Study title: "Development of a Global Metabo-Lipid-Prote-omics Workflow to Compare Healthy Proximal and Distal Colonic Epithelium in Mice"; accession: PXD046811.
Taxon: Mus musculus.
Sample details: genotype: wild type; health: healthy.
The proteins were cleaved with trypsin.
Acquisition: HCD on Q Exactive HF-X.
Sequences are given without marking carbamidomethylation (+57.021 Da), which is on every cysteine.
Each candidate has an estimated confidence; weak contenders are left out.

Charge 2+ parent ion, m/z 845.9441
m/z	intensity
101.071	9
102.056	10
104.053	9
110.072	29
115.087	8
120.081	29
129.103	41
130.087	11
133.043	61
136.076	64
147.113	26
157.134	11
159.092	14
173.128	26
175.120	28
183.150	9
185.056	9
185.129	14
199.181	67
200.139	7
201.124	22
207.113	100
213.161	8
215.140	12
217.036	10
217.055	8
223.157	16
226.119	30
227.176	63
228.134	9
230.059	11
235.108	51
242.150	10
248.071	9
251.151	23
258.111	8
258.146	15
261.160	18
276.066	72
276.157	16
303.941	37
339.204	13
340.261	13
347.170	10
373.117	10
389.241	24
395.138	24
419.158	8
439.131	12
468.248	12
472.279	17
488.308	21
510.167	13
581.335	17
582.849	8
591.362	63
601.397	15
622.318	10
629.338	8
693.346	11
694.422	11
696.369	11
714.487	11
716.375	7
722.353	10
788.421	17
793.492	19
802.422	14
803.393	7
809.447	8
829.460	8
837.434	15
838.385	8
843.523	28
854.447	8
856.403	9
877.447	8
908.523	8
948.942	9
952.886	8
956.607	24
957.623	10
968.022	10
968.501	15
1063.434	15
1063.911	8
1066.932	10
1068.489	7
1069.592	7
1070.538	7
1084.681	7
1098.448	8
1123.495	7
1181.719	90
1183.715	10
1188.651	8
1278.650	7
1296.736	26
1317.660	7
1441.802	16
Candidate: AYCDPQIEIIVIEK
Conf.: 0.99
Mods: only the fixed ones
Molecular formula: C76H123N17O24S
Error: +5.3 ppm
Cleavages seen: 12 of 13
Species: Mus musculus
Residues whose order the peaks leave open: A1-Y2
Annotation: imm(Q) 101.071, imm(E) 102.056, y1-H2O 129.103, y1-NH3 130.087, imm(C(cam)) 133.043, imm(Y) 136.076, y1 147.113, a2 207.113, b2 235.108, y2-H2O 258.146, y2 276.157, int(PQI) 339.204, int(CDP) 373.117, y3 389.241, b3 395.138, int(YCD) 439.131, int(PQIE) 468.248, y4 488.308, b4 510.167, int(PQIEI) 581.335, y10-NH3++ 582.849, y10++ 591.362, y5 601.397, y6 714.487, parent-NH3++ 837.434, y7 843.523, y8 956.607, y9 1084.681, y10 1181.719, y11 1296.736